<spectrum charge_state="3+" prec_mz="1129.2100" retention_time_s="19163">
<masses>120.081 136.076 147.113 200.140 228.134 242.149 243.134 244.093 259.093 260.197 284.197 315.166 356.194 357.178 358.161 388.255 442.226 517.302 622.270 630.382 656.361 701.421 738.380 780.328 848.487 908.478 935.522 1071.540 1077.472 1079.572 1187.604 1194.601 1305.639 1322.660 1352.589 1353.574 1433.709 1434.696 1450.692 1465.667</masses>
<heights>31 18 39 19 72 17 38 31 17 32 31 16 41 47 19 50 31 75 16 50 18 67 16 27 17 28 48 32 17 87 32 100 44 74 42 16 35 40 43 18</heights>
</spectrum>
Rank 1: INSC[Carbamidomethyl]FSANTVEEIIEN[Deamidated]LQQDGSSFALEQLK - tentative or INSC[Carbamidomethyl]FSAN[Deamidated]TVEEIIENLQQDGSSFALEQLK - doubtful or INSC[Carbamidomethyl]FSANTVEEIIENLQ[Deamidated]QDGSSFALEQLK - doubtful or INSC[Carbamidomethyl]FSANTVEEIIENLQQDGSSFALEQLK selected as M+1 - doubtful
Measured neutral mass: 3384.608 Da
Fragment annotation, taking the likeliest candidate: 120.081 -> imm F, 147.113 -> y1, 200.140 -> a2, 228.134 -> b2, 242.149 -> int LQ, 243.134 -> int EI, 244.093 -> int QD, 259.093 -> int EE, 260.197 -> y2, 315.166 -> b3, 357.178 -> int N[Deamidated]LQ, 358.161 -> int VEE, 388.255 -> y3, 517.302 -> y4, 622.270 -> b5, 630.382 -> y5, 701.421 -> y6, 780.328 -> b7, 848.487 -> y7, 935.522 -> y8, 1077.472 -> b10-NH3, 1079.572 -> y10, 1194.601 -> y11, 1305.639 -> y12-NH3, 1322.660 -> y12, 1352.589 -> b12, 1433.709 -> y13-NH3, 1465.667 -> b13

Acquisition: The sample was taken from Homo sapiens. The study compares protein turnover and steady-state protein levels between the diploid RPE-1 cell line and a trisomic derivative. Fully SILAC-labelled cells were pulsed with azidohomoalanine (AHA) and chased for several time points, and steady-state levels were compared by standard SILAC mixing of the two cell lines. Sample conditions: strain: RPE-1; material: cells; time: 32 h chase. Enzymatic digestion was performed using trypsin. For these spectra the fragmentation method was HCD.